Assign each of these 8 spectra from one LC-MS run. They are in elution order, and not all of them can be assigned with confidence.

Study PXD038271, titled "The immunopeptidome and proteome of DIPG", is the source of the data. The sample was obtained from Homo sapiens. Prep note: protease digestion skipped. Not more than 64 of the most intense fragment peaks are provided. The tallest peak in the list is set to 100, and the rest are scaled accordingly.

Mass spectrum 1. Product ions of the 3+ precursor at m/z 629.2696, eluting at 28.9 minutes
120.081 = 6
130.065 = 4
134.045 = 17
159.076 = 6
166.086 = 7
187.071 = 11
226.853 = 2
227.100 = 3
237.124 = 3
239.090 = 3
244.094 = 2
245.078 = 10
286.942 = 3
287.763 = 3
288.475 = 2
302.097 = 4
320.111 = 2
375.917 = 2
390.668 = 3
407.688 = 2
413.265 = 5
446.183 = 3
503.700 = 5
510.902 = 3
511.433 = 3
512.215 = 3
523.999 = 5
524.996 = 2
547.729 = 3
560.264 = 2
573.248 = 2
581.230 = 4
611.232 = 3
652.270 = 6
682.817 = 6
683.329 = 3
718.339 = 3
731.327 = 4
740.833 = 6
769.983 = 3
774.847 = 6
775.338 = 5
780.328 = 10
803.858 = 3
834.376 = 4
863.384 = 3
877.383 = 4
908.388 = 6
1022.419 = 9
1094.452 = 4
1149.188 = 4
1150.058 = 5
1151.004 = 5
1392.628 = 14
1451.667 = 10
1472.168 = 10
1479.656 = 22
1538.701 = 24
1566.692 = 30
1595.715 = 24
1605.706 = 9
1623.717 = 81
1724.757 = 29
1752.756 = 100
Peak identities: [(1752.76, "b15"), (1623.72, "b14"), (1566.69, "b13"), (1724.76, "a15"), (1538.70, "a13"), (1595.72, "a14"), (1479.66, "b12"), (134.05, "y1"), (1392.63, "b11"), (187.07, "int(EG)"), (1451.67, "a12"), (245.08, "y2-H2O"), (1605.71, "b14-H2O"), (774.85, "b13-H2O++"), (159.08, "int(EG-CO)"), (120.08, "imm F"), (775.34, "b13-NH3++"), (731.33, "b12-H2O++"), (302.10, "y3-H2O"), (834.38, "b7"), (803.86, "b14-NH3++"), (560.26, "b9++"), (320.11, "y3")]
Match: FTQREGDRESWSSGED 0.90
PTMs: none; Molecular formula: C77H112N24O32

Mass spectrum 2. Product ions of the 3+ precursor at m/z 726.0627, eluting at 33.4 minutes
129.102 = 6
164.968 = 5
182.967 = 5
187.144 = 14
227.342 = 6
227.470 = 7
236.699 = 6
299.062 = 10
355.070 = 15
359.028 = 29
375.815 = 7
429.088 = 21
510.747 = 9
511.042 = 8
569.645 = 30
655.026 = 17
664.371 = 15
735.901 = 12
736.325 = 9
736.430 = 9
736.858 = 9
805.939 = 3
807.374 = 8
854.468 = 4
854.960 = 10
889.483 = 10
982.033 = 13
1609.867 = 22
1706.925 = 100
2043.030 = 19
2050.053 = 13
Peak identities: [(1706.93, "b18"), (1609.87, "b17"), (664.37, "b7"), (187.14, "a2"), (889.48, "y18++"), (129.10, "y1-H2O")]
Match: TLPSAPPPASAGLKSHPPPPEK 0.60

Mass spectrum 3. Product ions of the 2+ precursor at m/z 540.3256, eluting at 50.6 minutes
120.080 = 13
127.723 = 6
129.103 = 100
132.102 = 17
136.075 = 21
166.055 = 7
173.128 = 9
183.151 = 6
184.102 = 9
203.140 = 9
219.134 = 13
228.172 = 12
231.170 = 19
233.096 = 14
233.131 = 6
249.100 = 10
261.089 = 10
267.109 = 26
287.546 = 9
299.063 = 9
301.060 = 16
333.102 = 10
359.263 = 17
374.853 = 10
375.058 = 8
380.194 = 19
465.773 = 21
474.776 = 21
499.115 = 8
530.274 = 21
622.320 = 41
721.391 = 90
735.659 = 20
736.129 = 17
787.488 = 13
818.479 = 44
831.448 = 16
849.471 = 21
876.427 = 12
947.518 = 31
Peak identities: [(721.39, "b6"), (622.32, "b5"), (267.11, "b2"), (474.78, "b8++"), (465.77, "b8-H2O++"), (849.47, "b7"), (231.17, "y2"), (380.19, "b3"), (359.26, "y3"), (132.10, "y1"), (249.10, "b2-H2O")]
Match: HEILEVKVL 0.99
PTMs: none; Molecular formula: C50H86N12O14

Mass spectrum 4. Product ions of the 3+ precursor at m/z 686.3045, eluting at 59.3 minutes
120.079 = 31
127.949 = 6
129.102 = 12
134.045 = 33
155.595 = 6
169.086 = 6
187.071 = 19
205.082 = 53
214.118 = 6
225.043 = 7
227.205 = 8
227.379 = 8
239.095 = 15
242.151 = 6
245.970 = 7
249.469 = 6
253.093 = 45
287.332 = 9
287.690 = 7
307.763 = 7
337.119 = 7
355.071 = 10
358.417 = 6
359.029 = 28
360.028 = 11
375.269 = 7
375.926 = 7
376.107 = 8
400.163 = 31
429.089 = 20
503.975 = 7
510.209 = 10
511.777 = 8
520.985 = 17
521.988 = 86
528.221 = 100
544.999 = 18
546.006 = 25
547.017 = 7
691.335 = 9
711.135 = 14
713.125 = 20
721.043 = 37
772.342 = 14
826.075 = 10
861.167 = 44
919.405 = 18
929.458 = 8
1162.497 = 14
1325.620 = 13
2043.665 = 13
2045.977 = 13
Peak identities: [(528.22, "b4"), (205.08, "y2"), (253.09, "b2"), (134.05, "y1"), (120.08, "imm F"), (400.16, "b3"), (187.07, "y2-H2O"), (919.41, "b7"), (772.34, "b6"), (1162.50, "b9"), (510.21, "b4-H2O")]
Match: DHFQPFFNEKTFGAGEAD 0.90
PTMs: none; Molecular formula: C94H125N23O30

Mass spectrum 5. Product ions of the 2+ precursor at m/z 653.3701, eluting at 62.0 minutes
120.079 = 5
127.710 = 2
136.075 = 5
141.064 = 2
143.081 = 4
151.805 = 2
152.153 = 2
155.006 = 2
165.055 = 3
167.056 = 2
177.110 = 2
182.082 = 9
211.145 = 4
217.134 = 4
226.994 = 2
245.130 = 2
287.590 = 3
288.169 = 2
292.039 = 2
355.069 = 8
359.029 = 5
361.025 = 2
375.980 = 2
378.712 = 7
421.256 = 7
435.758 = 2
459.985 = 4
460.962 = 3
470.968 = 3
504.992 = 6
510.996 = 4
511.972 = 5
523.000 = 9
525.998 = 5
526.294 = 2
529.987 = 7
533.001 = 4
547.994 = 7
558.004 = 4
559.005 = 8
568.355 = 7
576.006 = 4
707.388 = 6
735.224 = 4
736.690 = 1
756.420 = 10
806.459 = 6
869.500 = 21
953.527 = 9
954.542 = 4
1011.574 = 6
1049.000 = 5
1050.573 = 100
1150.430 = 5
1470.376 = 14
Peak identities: [(1050.57, "y9"), (182.08, "y1"), (953.53, "y8"), (1011.57, "b10"), (806.46, "y7"), (707.39, "y6"), (136.08, "imm Y"), (120.08, "imm F"), (143.08, "b2"), (211.15, "int(LP)"), (217.13, "int(PF-CO)"), (954.54, "b9"), (245.13, "int(PF)")]
Match: AALPFVRQAGLY 0.99
PTMs: none; Molecular formula: C62H96N16O15

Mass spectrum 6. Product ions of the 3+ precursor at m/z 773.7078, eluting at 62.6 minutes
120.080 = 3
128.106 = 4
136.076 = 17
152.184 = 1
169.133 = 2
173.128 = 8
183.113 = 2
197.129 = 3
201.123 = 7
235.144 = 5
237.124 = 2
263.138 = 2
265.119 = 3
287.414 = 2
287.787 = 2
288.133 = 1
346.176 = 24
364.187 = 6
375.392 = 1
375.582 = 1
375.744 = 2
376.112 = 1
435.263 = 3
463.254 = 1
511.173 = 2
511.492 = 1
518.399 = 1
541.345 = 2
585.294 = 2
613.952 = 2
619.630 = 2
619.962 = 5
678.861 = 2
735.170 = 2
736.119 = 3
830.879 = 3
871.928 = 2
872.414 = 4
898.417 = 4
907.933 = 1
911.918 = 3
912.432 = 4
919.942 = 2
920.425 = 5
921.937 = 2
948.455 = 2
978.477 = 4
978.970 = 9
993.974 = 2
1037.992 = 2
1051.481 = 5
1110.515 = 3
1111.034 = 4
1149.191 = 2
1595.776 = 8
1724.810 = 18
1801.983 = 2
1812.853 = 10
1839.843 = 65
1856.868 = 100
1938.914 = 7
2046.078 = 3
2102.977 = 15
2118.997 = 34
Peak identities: [(1856.87, "y15"), (1839.84, "b15"), (2119.00, "y17"), (346.18, "b3-H2O"), (136.08, "imm Y"), (173.13, "a2"), (1938.91, "y16-NH3"), (201.12, "b2"), (364.19, "b3"), (235.14, "int(YV-CO)"), (920.43, "b15++"), (1051.48, "y17-NH3++"), (978.48, "y16++"), (911.92, "b15-NH3++"), (435.26, "a4"), (120.08, "imm F"), (183.11, "b2-H2O"), (919.94, "y15-H2O++"), (263.14, "int(YV)"), (237.12, "y2"), (463.25, "b4")]
Match: SLYVMM(ox)TVTNWFNHVRSAF 0.50 or SLYVM(ox)MTVTNWFNHVRSAF 0.35

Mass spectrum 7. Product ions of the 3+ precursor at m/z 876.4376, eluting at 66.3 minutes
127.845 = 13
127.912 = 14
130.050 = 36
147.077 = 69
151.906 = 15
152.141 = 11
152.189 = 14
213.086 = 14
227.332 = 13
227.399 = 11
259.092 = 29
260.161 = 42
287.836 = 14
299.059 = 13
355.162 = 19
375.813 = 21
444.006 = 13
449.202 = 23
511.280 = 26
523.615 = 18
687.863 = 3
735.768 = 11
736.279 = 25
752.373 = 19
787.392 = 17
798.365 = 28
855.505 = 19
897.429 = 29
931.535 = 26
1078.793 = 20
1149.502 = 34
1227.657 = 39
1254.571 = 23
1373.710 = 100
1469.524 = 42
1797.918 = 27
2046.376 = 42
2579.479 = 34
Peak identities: [(1373.71, "y12"), (147.08, "y1"), (260.16, "y2"), (130.05, "y1-NH3"), (259.09, "b2"), (931.54, "y8"), (1254.57, "b12"), (355.16, "int(PAAD)")]
Match: EEVPAADLSDQVPDTESETKILLQ 0.60

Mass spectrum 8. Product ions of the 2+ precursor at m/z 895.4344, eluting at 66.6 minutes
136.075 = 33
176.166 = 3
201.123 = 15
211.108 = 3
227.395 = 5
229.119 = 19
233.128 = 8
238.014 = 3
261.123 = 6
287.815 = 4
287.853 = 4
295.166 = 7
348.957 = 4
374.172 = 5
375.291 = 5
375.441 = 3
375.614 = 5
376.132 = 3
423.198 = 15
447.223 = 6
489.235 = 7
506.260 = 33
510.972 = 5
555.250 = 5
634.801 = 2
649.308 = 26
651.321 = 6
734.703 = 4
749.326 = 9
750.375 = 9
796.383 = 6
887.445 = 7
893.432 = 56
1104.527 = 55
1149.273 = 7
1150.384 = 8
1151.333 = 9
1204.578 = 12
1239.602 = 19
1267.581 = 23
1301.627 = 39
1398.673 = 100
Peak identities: [(1398.67, "y12"), (1301.63, "y11"), (506.26, "y4"), (136.08, "imm Y"), (649.31, "int(PPGPYH)"), (229.12, "b2"), (201.12, "a2"), (1204.58, "y10"), (750.38, "y6"), (233.13, "int(YP-CO)"), (489.24, "b4"), (887.45, "y7"), (295.17, "y2"), (651.32, "y11++"), (261.12, "int(YP)"), (374.17, "b3-H2O"), (211.11, "b2-H2O")]
Match: EVYPPGPYHPFPNYI 0.99
PTMs: none; Molecular formula: C89H116N18O22